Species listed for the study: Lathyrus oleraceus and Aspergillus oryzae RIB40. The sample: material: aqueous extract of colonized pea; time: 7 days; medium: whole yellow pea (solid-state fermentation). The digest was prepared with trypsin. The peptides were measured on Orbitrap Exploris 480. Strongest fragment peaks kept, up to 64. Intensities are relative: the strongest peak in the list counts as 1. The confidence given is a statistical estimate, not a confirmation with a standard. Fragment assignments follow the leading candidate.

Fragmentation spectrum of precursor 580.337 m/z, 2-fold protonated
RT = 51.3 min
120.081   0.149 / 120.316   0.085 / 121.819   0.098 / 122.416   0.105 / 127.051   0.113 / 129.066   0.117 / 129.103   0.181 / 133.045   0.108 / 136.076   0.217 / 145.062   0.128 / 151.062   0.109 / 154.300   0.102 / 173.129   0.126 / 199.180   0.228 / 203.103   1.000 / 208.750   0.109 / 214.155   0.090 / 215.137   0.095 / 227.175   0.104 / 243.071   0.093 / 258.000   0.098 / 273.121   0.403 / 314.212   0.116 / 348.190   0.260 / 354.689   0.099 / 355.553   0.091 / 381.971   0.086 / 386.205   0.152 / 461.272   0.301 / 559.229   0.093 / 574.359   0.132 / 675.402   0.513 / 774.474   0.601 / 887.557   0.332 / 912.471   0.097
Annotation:
774.474: y7
675.402: y6
273.121: b3
887.557: y8
461.272: y4
348.190: y3
199.180: internal IL-28
129.103: y1-18
386.205: b4
574.359: y5
145.062: b2
127.051: b2-18
227.175: internal IL
Candidate sequences:
- GSQIVTILSNK (99%)
Molecular formula: C50H90N14O17; Calculated mass: 1158.6608 Da; Cleavages seen: 7 of 10; Measured neutral mass: 1158.659 Da; Residues the ladder does not order: G1-S2, S9-K11